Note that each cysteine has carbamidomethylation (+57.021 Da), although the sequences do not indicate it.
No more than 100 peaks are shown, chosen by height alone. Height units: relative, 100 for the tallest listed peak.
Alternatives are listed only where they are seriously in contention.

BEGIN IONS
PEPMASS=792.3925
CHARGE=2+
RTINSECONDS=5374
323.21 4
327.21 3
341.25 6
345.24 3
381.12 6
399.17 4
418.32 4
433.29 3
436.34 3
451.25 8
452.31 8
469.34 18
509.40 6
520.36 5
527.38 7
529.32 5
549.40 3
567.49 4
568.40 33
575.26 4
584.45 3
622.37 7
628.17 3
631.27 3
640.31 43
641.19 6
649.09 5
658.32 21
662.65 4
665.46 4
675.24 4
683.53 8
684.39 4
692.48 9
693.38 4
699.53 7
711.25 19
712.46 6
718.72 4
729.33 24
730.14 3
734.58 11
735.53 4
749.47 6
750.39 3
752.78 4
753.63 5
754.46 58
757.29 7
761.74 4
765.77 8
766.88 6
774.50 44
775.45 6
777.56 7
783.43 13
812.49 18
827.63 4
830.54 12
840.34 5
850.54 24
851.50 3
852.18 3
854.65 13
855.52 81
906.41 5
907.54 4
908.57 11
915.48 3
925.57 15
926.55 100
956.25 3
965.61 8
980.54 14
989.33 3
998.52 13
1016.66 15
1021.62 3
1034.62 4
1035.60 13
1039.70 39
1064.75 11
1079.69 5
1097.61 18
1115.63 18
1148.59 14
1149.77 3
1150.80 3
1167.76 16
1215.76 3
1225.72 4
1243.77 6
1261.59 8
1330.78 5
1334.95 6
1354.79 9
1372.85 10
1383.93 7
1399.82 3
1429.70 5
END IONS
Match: EASEQLATWVQEGK[+8.0142] [99%]
Mass error: -0.9 ppm; Matched intensity: 58%; From protein: Uncharacterized protein (NWMN_2091, A0A0H3KI57); Order not shown by the fragments: E1-A2, S3-E4
Assigned peaks: 323.21 = y3-18; 341.25 = y3; 399.17 = b4-18; 469.34 = y4; 520.36 = y9(2+); 527.38 = b5-18; 568.40 = y5; 640.31 = b6-18; 641.19 = b6-18 M+1; 658.32 = b6; 692.48 = y12(2+); 729.33 = b7; 730.14 = b7 M+1; 754.46 = y6; 783.43 = parent-18(2+); 812.49 = b8-18; 830.54 = b8; 855.52 = y7; 908.57 = y8-18; 926.55 = y8; 998.52 = b9-18; 1016.66 = b9; 1021.62 = y9-18; 1039.70 = y9; 1097.61 = b10-18; 1115.63 = b10; 1167.76 = y10; 1225.72 = b11-18; 1243.77 = b11; 1354.79 = b12-18; 1372.85 = b12; 1429.70 = b13

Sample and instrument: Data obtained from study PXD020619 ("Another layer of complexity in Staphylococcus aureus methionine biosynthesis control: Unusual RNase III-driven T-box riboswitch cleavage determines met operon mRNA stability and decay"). The analysed material came from Staphylococcus aureus subsp. aureus str. Newman. The proteins had been digested by trypsin. Tandem mass spectra were obtained by CID. Expect fragment mass errors of up to 0.5 m/z.